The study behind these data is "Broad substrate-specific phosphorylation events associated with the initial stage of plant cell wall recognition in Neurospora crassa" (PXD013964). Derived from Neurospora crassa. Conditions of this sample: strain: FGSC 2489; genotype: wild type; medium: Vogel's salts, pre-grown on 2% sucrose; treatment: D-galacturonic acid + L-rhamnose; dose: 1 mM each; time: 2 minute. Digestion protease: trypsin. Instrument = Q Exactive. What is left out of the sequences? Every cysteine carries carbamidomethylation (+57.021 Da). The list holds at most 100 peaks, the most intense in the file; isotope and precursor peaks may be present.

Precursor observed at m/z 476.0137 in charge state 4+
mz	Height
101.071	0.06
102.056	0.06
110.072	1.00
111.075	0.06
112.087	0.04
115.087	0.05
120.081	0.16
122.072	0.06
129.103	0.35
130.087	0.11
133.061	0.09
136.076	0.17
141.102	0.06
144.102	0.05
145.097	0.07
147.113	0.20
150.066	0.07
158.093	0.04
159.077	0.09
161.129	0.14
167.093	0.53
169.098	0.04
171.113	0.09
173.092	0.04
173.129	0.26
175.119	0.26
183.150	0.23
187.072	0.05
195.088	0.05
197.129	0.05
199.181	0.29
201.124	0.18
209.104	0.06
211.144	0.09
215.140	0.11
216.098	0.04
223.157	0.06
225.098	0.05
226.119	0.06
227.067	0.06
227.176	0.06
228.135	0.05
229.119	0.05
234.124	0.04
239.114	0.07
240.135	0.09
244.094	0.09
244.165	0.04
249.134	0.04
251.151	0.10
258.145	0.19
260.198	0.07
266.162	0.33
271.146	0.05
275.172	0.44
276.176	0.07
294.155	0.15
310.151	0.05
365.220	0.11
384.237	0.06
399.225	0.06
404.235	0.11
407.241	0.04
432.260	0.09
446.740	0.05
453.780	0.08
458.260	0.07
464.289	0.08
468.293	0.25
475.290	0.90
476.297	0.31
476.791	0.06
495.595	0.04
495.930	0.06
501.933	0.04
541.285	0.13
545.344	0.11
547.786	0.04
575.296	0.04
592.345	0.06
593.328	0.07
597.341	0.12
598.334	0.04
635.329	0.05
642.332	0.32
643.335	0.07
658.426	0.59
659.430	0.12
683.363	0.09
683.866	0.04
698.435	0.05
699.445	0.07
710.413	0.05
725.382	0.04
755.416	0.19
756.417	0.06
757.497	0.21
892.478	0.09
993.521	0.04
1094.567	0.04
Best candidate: LITAHSALTTHLTHQTR - high
Mods: none; Formula: C82H137N27O25; Mass error: -1.2 ppm; Explained intensity: 25%; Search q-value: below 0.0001; Measured neutral mass: 1900.026 Da
Fragment matches:
101.07,Imm-Q
110.07,Imm-H
111.08,Imm-H+i
112.09,Imm-R-NH3
158.09,y1-NH3
175.12,y1
199.18,a2
227.18,b2
271.15,y4(2+)
310.15,int(TAH)
404.24,b8(2+)
446.74,y7(2+)
541.29,y4
547.79,y9(2+)
642.33,y5
643.34,y5+i
683.36,y12(2+)
683.87,y12(2+)+i
755.42,y6
756.42,y6+i
892.48,y7
993.52,y8
1094.57,y9